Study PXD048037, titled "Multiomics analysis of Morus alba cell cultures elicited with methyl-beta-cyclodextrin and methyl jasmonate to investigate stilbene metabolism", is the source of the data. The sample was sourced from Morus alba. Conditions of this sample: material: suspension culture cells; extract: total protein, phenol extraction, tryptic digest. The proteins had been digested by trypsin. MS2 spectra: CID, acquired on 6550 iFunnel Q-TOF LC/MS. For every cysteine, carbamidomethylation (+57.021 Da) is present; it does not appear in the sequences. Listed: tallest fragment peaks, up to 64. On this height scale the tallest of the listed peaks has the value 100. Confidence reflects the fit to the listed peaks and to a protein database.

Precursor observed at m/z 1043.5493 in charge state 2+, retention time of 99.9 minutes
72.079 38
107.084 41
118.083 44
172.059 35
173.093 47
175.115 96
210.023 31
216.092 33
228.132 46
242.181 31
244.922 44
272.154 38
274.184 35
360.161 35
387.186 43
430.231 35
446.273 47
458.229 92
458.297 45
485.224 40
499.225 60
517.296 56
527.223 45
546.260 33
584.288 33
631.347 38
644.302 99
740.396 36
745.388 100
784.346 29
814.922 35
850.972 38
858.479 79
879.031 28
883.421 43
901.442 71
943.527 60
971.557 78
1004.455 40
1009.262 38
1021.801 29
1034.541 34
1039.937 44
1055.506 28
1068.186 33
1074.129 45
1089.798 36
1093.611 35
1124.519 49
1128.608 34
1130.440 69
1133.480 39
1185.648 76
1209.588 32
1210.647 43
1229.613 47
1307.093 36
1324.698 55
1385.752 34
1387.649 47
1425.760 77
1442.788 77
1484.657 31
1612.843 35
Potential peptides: {"TAVDAWGTVDVLINNAGITR": "confident, 99%"}
Error: -0.7 ppm
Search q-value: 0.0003
Order not shown by the fragments: T1-A2, V3-D4, T8-V9, D10-V11, N15-A16, G17-R20
Interpreted peaks: 446.27 -> y4 | 631.35 -> y6 | 745.39 -> y7 | 858.48 -> y8 | 971.56 -> y9 | 1185.65 -> y11 | 1385.75 -> y13 | 1442.79 -> y14 | 173.09 -> b2 | 387.19 -> b4 | 458.23 -> b5 | 644.30 -> b6 | 901.44 -> b9 | 1425.76 -> y14-NH3 | 883.42 -> b9-H2O | 430.23 -> a5 | 1034.54 -> prec-H2O^2 | 72.08 -> immonium V